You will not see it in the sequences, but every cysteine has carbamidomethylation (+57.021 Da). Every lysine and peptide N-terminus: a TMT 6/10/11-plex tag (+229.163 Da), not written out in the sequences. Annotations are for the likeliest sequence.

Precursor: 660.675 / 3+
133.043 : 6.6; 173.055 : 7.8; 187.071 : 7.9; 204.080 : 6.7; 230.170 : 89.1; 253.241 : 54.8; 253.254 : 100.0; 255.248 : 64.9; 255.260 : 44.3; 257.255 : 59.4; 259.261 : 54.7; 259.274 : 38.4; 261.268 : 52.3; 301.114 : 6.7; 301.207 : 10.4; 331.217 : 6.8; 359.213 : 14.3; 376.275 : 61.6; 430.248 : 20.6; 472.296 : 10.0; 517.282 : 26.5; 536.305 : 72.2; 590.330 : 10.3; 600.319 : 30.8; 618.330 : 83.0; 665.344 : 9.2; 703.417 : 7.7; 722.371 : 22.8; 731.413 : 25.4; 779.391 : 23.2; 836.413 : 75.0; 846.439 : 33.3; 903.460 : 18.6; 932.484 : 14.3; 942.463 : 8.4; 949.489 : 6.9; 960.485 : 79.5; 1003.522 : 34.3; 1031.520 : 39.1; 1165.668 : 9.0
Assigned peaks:
- 133.043: Imm-C(cam)
- 173.055: DG internal
- 187.071: GE internal
- 230.170: intact tag
- 301.114: DGGA internal
- 301.207: b1
- 376.275: y1
- 430.248: b2
- 517.282: b3
- 536.305: y2
- 590.330: a4
- 600.319: b4-H2O
- 618.330: b4
- 665.344: y3
- 703.417: a5
- 722.371: y4
- 731.413: b5
- 779.391: y5
- 836.413: y6
- 846.439: b6
- 903.460: b7
- 932.484: a8
- 949.489: y7
- 960.485: b8
- 1003.522: a9
- 1031.520: b9
Best candidate: AESTLDGGALGGGECK, 0.99
Chemical formula: C76[13C]8H140N20[15N]2O30S
Explained intensity: 61%
Bonds covered: 15 of 15
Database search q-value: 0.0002
From protein: Uncharacterized protein (AM593_01402, A0A409V761)
Protein positions: 19-34
Taxon: Mytilus galloprovincialis
Observed mass: 1979.003 Da

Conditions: Sample organism: Mytilus galloprovincialis. The sample: material: oocytes; multiplexed conditions: seawater control, DMSO 1.5 M, ethylene glycol 1.5 M, each cryoprotectant with flash freezing or monitored slow freezing; fraction: 3. Proteins were proteolysed with trypsin. The spectra were recorded on LTQ Orbitrap Elite.